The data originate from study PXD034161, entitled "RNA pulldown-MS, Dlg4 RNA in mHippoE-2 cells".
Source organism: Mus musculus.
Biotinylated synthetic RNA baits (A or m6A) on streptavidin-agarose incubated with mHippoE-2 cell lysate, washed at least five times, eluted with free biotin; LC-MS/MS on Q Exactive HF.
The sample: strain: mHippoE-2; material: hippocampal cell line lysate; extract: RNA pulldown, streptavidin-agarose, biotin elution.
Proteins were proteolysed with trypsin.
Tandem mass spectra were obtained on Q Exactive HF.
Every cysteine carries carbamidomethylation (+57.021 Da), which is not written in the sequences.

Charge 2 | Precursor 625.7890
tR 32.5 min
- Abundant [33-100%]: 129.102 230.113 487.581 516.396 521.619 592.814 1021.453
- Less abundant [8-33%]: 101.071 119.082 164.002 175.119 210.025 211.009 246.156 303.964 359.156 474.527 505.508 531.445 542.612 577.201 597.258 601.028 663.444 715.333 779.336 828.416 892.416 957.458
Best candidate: TQELAAM[+15.9949]EDAR
Confidence in the match: almost certain
Formula: C49H83N15O21S; Error: +2.1 ppm; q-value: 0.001; Protein match: Pleckstrin homology-like domain family B member 2 (Phldb2, Q8K1N2); Neutral mass: 1249.563 Da; Order not fixed by the main ion series: T1-Q2, A5-D9
Identified fragments:
imm. Q	101.071
y1	175.119
b2	230.113
y2	246.156
b3	359.156
y7-CH4SO	715.333
y7	779.336
y8-CH4SO	828.416
y8	892.416
y9-CH4SO	957.458
y9	1021.453